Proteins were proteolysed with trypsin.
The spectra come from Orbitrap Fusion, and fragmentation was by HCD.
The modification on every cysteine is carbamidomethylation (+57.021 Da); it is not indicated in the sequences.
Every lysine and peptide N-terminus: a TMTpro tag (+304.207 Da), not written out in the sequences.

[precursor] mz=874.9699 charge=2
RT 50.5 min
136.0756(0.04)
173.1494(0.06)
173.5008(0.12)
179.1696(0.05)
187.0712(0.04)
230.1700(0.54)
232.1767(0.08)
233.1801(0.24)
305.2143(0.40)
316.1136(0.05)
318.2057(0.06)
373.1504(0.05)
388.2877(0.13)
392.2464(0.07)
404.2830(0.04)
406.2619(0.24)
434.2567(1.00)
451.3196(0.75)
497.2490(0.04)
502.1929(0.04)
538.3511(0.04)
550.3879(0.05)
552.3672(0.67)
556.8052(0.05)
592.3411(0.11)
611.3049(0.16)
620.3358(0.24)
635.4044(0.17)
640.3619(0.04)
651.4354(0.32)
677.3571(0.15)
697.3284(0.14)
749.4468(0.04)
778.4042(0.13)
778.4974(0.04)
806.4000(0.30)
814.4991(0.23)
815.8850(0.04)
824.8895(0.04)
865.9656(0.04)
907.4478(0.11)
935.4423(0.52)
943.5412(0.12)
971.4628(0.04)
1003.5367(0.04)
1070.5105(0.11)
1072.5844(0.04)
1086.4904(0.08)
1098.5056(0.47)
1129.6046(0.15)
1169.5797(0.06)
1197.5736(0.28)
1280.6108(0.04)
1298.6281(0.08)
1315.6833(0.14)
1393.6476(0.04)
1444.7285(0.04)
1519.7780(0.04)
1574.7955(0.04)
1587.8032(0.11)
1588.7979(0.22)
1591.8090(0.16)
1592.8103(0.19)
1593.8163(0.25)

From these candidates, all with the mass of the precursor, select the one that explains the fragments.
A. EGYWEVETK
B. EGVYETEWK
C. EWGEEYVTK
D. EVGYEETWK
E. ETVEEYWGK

Answer: C

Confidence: almost certain, 99%
Peak annotations: y1 (451.3196); y2 (552.3672); y3 (651.4354); y4 (814.4991); y5 (943.5412); y6 (1072.5844); y7 (1129.6046); y8 (1315.6833); b1 (434.2567); b2 (620.3358); b3 (677.3571); b4 (806.4000); b5 (935.4423); b6 (1098.5056); b7 (1197.5736); b8 (1298.6281); b8-H2O (1280.6108); a1 (406.2619); a2 (592.3411); a4 (778.4042); a5 (907.4478); a6 (1070.5105); a7 (1169.5797); precursor-H2O(2+) (865.9656); internal GE (187.0712); internal GEE (316.1136); internal WGE (373.1504); internal WGEE (502.1929); immonium Y (136.0756); tag ion (305.2143)